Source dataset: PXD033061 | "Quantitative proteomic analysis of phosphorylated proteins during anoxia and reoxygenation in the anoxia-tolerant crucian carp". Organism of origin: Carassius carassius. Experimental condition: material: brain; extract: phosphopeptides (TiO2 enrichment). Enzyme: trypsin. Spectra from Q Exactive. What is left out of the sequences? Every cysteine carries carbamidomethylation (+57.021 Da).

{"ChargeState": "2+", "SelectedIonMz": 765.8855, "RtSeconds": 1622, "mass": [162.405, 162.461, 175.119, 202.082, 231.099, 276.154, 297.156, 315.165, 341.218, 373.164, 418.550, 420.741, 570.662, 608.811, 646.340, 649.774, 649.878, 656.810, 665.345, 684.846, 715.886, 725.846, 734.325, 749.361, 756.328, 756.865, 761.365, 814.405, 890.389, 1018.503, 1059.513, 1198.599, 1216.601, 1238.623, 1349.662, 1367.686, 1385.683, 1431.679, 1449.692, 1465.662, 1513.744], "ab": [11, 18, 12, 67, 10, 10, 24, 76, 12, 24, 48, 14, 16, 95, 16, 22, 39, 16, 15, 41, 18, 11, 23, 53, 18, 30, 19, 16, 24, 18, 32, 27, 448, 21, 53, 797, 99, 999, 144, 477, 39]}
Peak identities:
276.154  y2 +EK
646.340  y5 +IEQ
761.365  y6 +D
1018.503  y8 +KE
1216.601  y10 +PT
665.345  y11++ +L
202.082  b2 +NS
315.165  b3 +L
1198.599  y10-H2O
297.156  b3-H2O
Peptide call: NSLPTKEDIEQEK
Posterior probability: 0.99
Alternative assignments: none close
Mods: none; Molecular formula: C64H107N17O26; Calculated monoisotopic mass: 1529.7573 Da; Precursor mass error: -0.6 ppm; Explained intensity: 18%; Backbone bonds with an ion: 6 of 12; Observed mass: 1529.756 Da; Stretches of unproven order: N1-S2, P4-T5, K6-E7, I9-Q11, E12-K13